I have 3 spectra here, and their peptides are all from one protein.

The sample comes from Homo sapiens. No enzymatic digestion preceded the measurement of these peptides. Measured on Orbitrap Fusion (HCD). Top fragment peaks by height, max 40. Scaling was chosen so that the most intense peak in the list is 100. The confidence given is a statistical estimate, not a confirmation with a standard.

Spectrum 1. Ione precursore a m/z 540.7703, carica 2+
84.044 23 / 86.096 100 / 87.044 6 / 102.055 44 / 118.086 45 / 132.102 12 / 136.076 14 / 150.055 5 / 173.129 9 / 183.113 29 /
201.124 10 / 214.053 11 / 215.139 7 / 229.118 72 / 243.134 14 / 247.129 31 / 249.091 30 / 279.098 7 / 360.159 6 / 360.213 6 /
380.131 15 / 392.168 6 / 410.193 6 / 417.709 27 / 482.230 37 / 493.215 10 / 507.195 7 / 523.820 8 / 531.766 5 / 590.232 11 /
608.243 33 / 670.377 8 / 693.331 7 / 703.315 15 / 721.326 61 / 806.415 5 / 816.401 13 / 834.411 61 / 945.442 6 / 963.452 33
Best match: TM(ox)MLDILEV (confidence 95%) / TMM(ox)LDILEV (confidence 5%)
Fragment matches for the first candidate:
imm E-H2O 84.04
imm L/I 86.10
imm E 102.06
y1 118.09
int LE-CO 215.14
y2-H2O 229.12
int LE 243.13
y2 247.13
b2 249.09
int MLD 360.16
y3 360.21
b3 380.13
int M(ox)ML 392.17
b4 493.22
int M(ox)MLD 507.20
precursor-H2O 2+ 531.77
b5-H2O 590.23
b5 608.24
a6 693.33
b6-H2O 703.32
b6 721.33
a7 806.42
b7-H2O 816.40
b7 834.41
b8-H2O 945.44
b8 963.45

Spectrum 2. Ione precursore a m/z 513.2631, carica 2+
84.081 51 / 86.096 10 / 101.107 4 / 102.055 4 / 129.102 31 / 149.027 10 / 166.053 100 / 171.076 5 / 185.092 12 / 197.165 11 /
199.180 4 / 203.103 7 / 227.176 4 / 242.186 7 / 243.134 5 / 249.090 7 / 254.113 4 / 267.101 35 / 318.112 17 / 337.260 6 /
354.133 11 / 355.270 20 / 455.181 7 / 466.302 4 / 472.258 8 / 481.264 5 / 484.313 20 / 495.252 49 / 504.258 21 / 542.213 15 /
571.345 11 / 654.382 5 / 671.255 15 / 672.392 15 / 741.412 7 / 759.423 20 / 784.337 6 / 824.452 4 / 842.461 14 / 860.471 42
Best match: KLIESTSTM(ox) (confidence 99%)
Fragment matches:
imm K-NH3 84.08
imm L/I 86.10
a1 101.11
imm E 102.06
y1 166.05
int LI-CO 199.18
y2-CH4SO 203.10
int LI 227.18
b2 242.19
int IE 243.13
y2-H2O 249.09
y2 267.10
b3-H2O 337.26
y3 354.13
b3 355.27
y4 455.18
b4-H2O 466.30
precursor-CH4SO 2+ 481.26
b4 484.31
precursor-H2O 2+ 504.26
y5 542.21
b5 571.35
b6-H2O 654.38
y6 671.26
b6 672.39
b7-H2O 741.41
b7 759.42
y7 784.34
b8-H2O 842.46
b8 860.47

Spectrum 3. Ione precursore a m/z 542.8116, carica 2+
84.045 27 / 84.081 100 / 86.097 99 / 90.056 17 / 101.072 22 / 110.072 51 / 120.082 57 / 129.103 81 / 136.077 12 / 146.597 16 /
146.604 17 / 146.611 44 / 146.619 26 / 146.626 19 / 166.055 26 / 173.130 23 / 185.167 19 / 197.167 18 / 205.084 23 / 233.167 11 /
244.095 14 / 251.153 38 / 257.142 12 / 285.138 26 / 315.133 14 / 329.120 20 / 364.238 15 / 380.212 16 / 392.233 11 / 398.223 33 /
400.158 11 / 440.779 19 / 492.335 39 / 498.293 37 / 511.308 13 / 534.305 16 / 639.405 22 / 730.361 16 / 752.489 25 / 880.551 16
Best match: KILHFLQDA (confidence 99%)
Fragment matches:
imm Q-NH3 84.05
imm K-NH3 84.08
imm L/I 86.10
y1 90.06
imm Q 101.07
imm H 110.07
imm F 120.08
y2 205.08
int QD 244.10
int LH 251.15
int HF-CO 257.14
int HF 285.14
y3-H2O 315.13
int ILH 364.24
int LHF 398.22
b7 2+ 440.78
b4 492.34
b8 2+ 498.29
int ILHF 511.31
precursor-NH3 2+ 534.31
b5 639.41
y6 730.36
b6 752.49
b7 880.55

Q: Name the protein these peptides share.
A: SWI/SNF-related matrix-associated actin-dependent regulator of chromatin subfamily A containing DEAD/H box 1 (SMARCAD1, Q9H4L7).

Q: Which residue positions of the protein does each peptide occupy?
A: KLIESTSTM (179-187), KILHFLQDA (388-396), TMMLDILEV (880-888).

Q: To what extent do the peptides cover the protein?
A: The peptides cover 27 of the 1026 residues, i.e. 3%.